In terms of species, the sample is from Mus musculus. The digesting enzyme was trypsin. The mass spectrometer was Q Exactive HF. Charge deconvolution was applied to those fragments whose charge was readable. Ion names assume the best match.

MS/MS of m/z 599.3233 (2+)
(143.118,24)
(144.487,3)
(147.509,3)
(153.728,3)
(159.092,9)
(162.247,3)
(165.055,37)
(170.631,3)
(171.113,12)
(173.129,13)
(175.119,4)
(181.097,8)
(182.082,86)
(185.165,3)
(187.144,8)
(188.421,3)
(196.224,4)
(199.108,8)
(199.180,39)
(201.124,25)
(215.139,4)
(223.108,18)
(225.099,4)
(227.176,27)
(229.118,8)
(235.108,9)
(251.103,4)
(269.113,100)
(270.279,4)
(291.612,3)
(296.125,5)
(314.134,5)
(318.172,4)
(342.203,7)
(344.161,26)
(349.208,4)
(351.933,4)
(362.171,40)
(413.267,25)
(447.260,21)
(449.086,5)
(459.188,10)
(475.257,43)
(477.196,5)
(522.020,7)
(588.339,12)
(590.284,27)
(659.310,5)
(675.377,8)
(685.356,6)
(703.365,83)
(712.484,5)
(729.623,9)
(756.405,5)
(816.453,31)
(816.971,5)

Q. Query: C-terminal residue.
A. The residue is tyrosine (Y).

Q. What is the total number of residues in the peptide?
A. 10 residues in total.

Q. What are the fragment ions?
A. 182.082 -> y1, 269.113 -> y2, 227.176 -> b2, 342.203 -> b3, 703.365 -> b6, 816.453 -> b7, 251.103 -> y2-H2O, 685.356 -> b6-H2O, 199.180 -> a2, 675.377 -> a6, 171.113 -> internal PT-CO, 173.129 -> internal LS-CO, 181.097 -> internal PT-H2O, 199.108 -> internal PT, 201.124 -> internal LS, 229.118 -> internal LD, 296.125 -> internal DPT-H2O, 314.134 -> internal DPT, 344.161 -> internal PTY-H2O, 362.171 -> internal PTY, 475.257 -> internal PTYI, 477.196 -> internal DPTY, 588.339 -> internal PTYIL

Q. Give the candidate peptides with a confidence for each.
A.
1. ILDPTYILSY	0.99

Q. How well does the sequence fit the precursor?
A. The computed m/z is 599.3237; the error is therefore -0.7 ppm.

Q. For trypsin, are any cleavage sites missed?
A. It has none.

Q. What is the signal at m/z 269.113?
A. m/z 269.113 corresponds to y2, i.e. the last 2 residues (SY), charge 1+.

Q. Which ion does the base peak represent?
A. The signal at m/z 269.113 is annotated y2: the last 2 residues (SY), charge 1+.